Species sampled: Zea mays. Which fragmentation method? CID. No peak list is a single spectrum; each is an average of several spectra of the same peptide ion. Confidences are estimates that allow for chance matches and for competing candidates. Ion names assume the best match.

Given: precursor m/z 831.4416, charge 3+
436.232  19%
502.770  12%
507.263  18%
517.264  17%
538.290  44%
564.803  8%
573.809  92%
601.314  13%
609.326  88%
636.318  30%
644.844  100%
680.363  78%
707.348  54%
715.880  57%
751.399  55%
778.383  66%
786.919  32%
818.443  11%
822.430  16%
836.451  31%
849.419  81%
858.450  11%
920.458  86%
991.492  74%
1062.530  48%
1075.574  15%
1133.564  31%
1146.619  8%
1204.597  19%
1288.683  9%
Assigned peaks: 436.232 y4, 707.348 y7, 778.383 y8, 849.419 y9, 920.458 y10, 991.492 y11, 1062.530 y12, 1133.564 y13, 1204.597 y14, 836.451 b8, 502.770 b10++, 1075.574 b11, 538.290 b11++, 1146.619 b12, 573.809 b12++, 609.326 b13++, 1288.683 b14, 644.844 b14++, 680.363 b15++, 715.880 b16++, 751.399 b17++, 786.919 b18++, 822.430 b19++, 818.443 b8-H2O, 564.803 b12-H2O++
Assignment: LLNLHSSAPAAAAAAAAAAAAAEATTSK, probability 99%
Formula: C106H178N32O37
Matched intensity: 93%
Backbone bonds with an ion: 14 of 27
Order not fixed by the main ion series: L1-A8, P9-A10, A22-A24, T25-K28